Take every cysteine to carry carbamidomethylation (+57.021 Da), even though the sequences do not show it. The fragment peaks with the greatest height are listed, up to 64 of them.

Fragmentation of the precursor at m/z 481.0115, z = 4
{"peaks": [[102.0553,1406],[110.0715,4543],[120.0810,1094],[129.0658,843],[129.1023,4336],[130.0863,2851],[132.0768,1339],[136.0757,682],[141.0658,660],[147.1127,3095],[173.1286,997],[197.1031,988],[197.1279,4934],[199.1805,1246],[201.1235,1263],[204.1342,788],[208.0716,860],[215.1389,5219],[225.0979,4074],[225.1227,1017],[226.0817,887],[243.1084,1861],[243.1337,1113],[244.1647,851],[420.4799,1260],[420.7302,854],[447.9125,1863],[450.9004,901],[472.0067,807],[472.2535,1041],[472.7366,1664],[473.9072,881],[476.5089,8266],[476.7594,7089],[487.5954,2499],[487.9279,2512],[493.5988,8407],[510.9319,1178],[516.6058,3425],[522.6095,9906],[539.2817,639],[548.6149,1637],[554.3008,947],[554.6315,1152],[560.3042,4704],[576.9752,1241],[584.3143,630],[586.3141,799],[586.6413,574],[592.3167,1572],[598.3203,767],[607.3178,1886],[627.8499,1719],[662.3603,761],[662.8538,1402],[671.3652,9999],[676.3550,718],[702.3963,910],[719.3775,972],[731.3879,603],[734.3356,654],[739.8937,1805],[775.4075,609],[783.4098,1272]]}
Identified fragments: [(147.1127, "y1"), (627.8499, "y10++"), (671.3652, "y11++"), (447.9125, "y11+++"), (739.8937, "y12++"), (493.5988, "y12+++"), (783.4098, "y13++"), (522.6095, "y13+++"), (560.3042, "y14+++"), (420.4799, "y14++++"), (243.1337, "b2"), (592.3167, "b15+++"), (129.1023, "y1-H2O"), (130.0863, "y1-NH3"), (662.3603, "y11-H2O++"), (662.8538, "y11-NH3++"), (731.3879, "y12-NH3++"), (225.1227, "b2-H2O"), (102.0553, "a1"), (215.1389, "a2"), (476.5089, "precursor-H2O++++"), (476.7594, "precursor-NH3++++"), (173.1286, "internal LS-CO"), (197.1031, "internal SH-CO"), (201.1235, "internal LS"), (225.0979, "internal SH"), (110.0715, "imm(H)"), (420.7302, "y14++++ 13C")]
Top candidate: ELLSHSAERPERQQLK (90%)
Molecular formula: C81H137N27O27; Intensity explained: 67%; Cleavages seen: 6 of 15; Source protein: Guanine nucleotide exchange factor VAV2 (VAV2, P52735); Residues: 345-360; Taxon: Homo sapiens; Precursor neutral mass: 1920.017 Da; Order not fixed by the main ion series: E1-L2, A7-L15

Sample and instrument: The material is from Homo sapiens. Sample conditions: method: Q Exactive, LC-MS/MS. Cleaved with trypsin. For these spectra the fragmentation method was HCD.